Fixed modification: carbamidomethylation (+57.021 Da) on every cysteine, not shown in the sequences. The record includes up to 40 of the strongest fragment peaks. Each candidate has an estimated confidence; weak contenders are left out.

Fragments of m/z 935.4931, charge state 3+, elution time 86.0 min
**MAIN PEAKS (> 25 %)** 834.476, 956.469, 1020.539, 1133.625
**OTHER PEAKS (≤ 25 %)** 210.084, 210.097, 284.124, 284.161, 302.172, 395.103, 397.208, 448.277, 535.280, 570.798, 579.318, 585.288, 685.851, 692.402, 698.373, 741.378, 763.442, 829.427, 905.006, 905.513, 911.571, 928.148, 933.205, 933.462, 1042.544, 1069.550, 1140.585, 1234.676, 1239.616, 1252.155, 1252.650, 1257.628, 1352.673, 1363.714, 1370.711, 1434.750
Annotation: 448.277 [y4], 579.318 [y5], 692.402 [y6], 763.442 [y7], 834.476 [y8], 905.513 [y9], 1020.539 [y10], 1133.625 [y11], 1234.676 [y12], 1363.714 [y13], 1434.750 [y14], 1252.155 [y25++], 302.172 [b3], 585.288 [b6], 698.373 [b7], 1042.544 [b11], 1257.628 [b13], 1370.711 [b14], 284.161 [b3-H2O], 1239.616 [b13-H2O], 284.124 [int. PN[Deamidated]A], 397.208 [int. IPN[Deamidated]A], 1252.650 [y25++ M+1]
Suggested sequence: TSIPN[Deamidated]AISSAVSQIAETLN[Deamidated]AAAIMSLTK
Probability: 95%
Modifications: deamidation on N5 and deamidation on N19; Precursor mass error: +1.8 ppm; Cleavages seen: 16 of 27; Order not shown by the fragments: T1-I3, P4-A6, S8-V11, S12-Q13, S25-K28

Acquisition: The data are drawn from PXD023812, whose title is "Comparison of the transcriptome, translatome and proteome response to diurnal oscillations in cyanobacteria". The biological material was derived from Synechocystis sp. PCC 6803 substr. GT-I. Bead-beating lysis in 8 M urea/TEAB, DTT/CAA reduction-alkylation, Lys-C then trypsin digestion, C18 Sep-Pak cleanup; nanoLC on 50 cm C18 column, 90 min gradient, Q Exactive HF data-dependent Top 8 acquisition. Sample details: strain: PCC 6803 substrain GT-I; material: cells; medium: BG-11; setting: turbidostat photobioreactor, artificial day-night light regime, 7% CO2. Proteins were digested with trypsin. Which instrument and fragmentation? Q Exactive HF and HCD.